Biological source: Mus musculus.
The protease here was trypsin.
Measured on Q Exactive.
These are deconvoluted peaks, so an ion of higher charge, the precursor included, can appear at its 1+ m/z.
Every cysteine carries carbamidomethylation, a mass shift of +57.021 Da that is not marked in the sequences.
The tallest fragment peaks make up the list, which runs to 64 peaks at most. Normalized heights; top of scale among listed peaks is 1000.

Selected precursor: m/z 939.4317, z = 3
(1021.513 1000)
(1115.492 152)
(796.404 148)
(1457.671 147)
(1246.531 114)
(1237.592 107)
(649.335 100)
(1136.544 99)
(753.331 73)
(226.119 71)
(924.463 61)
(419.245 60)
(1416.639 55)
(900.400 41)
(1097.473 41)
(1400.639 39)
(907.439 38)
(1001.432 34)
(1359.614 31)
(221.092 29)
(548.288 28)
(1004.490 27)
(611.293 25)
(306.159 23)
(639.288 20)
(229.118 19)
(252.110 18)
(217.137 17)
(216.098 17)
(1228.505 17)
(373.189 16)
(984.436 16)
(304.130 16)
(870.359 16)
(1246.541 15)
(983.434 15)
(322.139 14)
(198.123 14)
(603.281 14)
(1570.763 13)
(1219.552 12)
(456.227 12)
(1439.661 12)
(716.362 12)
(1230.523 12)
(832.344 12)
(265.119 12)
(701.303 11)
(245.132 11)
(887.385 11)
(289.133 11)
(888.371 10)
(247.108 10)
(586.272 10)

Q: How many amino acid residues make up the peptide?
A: 23 residues.

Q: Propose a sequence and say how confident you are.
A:
1) LDWSHNFTNMLGYTDPQFTELMR (0.99)

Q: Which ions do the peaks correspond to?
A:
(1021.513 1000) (y8)
(1115.492 152) (b9)
(796.404 148) (y6)
(1457.671 147) (y12)
(1246.531 114) (b10)
(1237.592 107) (y10)
(649.335 100) (y5)
(1136.544 99) (y9)
(753.331 73) (b6)
(226.119 71) (PQ internal)
(924.463 61) (y7)
(419.245 60) (y3)
(1416.639 55) (b12)
(900.400 41) (b7)
(1097.473 41) (b9-H2O)
(1400.639 39) (y11)
(907.439 38) (y7-NH3)
(1001.432 34) (n/a)
(1359.614 31) (b11)
(221.092 29) (GY internal)
(548.288 28) (y4)
(1004.490 27) (y8-NH3)
(611.293 25) (a5)
(306.159 23) (y2)
(639.288 20) (b5)
(229.118 19) (b2)
(252.110 18) (HN internal)
(217.137 17) (ML-CO internal)
(216.098 17) (TN internal)
(1228.505 17) (n/a)
(373.189 16) (PQF internal)
(984.436 16) (b8-H2O iso1)
(304.130 16) (GYT-H2O internal)
(870.359 16) (n/a)
(1246.541 15) (n/a)
(983.434 15) (b8-H2O)
(322.139 14) (GYT internal)
(198.123 14) (PQ-CO internal)
(603.281 14) (PQFTE internal)
(1570.763 13) (y13)
(1219.552 12) (n/a)
(456.227 12) (n/a)
(1439.661 12) (y12-H2O)
(716.362 12) (PQFTEL internal)
(1230.523 12) (n/a)
(832.344 12) (n/a)
(265.119 12) (YT internal)
(701.303 11) (n/a)
(245.132 11) (ML internal)
(887.385 11) (n/a)
(289.133 11) (y2-NH3)
(888.371 10) (n/a)
(247.108 10) (YT-H2O internal)
(586.272 10) (n/a)

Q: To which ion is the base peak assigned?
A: The ion at m/z 1021.513 is y8, corresponding to the last 8 residues (PQFTELMR), charge 1+.

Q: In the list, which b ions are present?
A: b2, b5, b6, b7, b9, b10, b11 and b12.